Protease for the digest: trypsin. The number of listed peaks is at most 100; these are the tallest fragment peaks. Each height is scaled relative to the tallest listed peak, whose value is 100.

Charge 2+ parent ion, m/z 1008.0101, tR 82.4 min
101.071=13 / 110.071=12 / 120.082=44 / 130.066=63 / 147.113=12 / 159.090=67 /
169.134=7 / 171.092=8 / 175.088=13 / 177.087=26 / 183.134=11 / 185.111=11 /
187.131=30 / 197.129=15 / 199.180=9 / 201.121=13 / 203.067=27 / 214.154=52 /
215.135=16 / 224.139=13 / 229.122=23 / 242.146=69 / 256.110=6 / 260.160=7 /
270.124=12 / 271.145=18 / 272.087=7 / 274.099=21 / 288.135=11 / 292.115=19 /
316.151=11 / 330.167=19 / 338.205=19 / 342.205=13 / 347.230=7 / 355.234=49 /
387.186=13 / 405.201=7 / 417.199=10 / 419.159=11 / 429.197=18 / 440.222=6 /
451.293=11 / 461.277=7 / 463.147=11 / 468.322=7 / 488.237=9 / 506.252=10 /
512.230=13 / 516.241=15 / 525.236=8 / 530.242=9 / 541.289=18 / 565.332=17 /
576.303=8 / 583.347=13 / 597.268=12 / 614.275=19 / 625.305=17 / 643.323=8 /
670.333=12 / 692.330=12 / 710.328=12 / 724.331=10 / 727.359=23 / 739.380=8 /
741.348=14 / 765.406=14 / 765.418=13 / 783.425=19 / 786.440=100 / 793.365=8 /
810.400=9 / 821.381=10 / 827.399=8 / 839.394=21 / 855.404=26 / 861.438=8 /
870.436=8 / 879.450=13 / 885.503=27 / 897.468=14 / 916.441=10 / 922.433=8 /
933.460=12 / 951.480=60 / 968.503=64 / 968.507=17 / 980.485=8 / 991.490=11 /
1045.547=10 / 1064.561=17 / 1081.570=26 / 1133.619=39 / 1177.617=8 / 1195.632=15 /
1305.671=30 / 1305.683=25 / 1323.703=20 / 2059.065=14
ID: QIIIDAENALNQWTLDSA
Chance of being right: 0.99
Not ruled out: n/a
Chemical formula: C88H139N23O31
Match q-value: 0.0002
Measured neutral mass: 2014.006 Da
Peptide ends: one end was not made by the enzyme
Order taken from the database: Q1-I2, A6-E7, S17-A18
Peak assignments: b2+ at 242.146, W immonium at 159.090, b9+ at 968.503, b9-NH3+ at 951.480, a2+ at 214.154, b3+ at 355.234, internal-DS at 203.067, y2+ at 177.087, b10+ at 1081.570, b12-H2O+ at 1305.683, y3-H2O+ at 274.099, b12+ at 1323.703, y3+ at 292.115, internal-TLD at 330.167, b3-NH3+ at 338.205, b7+ at 783.425, internal-IDAE at 429.197, b5-H2O+ at 565.332, b10-NH3+ at 1064.561, b11+ at 1195.632, b8+ at 897.468, b8-H2O+ at 879.450, internal-IID at 342.205, b5+ at 583.347, a1+ at 101.071, y4-H2O+ at 387.186, b2-H2O+ at 224.139, b7-H2O+ at 765.418, y6+ at 692.330, internal-WT-H2O at 270.124, b4-NH3+ at 451.293, internal-LDS at 316.151, internal-WT at 288.135, internal-TLDS at 417.199, y5+ at 506.252, y5-H2O+ at 488.237, b11-H2O+ at 1177.617, y4+ at 405.201, b4+ at 468.322